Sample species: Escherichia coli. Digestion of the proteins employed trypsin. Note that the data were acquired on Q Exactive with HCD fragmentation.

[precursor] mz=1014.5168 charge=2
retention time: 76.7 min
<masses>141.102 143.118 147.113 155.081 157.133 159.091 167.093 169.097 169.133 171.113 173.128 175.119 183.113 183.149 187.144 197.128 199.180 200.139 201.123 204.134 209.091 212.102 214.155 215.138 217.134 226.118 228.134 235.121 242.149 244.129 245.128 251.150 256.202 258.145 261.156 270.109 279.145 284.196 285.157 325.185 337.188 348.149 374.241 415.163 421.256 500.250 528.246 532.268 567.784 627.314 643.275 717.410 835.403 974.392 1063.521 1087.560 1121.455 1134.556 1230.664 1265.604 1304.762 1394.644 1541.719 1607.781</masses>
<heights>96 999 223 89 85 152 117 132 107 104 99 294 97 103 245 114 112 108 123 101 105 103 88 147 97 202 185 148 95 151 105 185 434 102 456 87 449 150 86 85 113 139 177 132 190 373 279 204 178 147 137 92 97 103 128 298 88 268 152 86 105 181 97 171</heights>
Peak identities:
a1: 143.118
y1: 147.113
b1: 171.113
y2-NH3: 244.129
a2: 256.202
y2: 261.156
b2: 284.196
y3: 374.241
int. PMGE: 415.163
b3: 421.256
int. PMGEI: 528.246
b9++: 532.268
b10++: 567.784
int. PMGEID: 643.275
b9: 1063.521
b10: 1134.556
b11: 1265.604
b12: 1394.644
b13: 1541.719
y14: 1607.781
Putative peptide: (cam)-IIHPMGEIDAMEFLINK [0.50]; else IIH(cam)PMGEIDAMEFLINK [0.10]